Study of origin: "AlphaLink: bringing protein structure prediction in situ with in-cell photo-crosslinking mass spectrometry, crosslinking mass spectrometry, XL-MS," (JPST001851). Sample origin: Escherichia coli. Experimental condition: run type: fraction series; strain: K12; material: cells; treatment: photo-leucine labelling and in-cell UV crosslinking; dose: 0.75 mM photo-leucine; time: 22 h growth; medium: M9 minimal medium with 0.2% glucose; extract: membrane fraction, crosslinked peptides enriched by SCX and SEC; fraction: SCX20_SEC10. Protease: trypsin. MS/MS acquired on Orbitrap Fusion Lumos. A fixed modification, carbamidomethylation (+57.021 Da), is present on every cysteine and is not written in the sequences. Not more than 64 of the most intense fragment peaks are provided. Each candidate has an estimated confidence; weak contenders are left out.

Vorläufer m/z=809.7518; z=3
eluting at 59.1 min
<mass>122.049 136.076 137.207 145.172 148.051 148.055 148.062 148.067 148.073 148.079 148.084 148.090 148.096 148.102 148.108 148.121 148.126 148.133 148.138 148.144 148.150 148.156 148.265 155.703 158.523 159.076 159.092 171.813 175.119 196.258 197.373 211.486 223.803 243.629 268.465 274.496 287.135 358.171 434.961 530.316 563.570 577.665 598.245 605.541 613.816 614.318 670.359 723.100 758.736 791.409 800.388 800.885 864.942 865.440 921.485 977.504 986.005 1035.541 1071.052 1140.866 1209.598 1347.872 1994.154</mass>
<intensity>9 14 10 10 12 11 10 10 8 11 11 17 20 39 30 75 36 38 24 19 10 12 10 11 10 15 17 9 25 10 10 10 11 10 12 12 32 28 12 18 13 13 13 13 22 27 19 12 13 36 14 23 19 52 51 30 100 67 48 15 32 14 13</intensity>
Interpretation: TGQAVELFNQLPQELNDAQRR
P(correct): 99%
Modifications: none; Theoretical neutral mass: 2426.2302 Da; Mass error: +1.4 ppm; Backbone bonds with an ion: 11 of 20; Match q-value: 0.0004; Protein match: Penicillin-binding protein activator LpoA (lpoA, P45464); Observed mass: 2426.234 Da; Order not fixed by the main ion series: T1-G2, N9-Q10, P12-D17, A18-R20
Annotated peaks: [(175.119, "y1"), (530.316, "y4"), (613.816, "y10²⁺"), (670.359, "y11²⁺"), (791.409, "y13²⁺"), (864.942, "y14²⁺"), (921.485, "y15²⁺"), (986.005, "y16²⁺"), (1035.541, "y17²⁺"), (1071.052, "y18²⁺"), (159.076, "b2"), (287.135, "b3"), (358.171, "b4"), (1209.598, "y10-NH3"), (614.318, "y10²⁺ M+1")]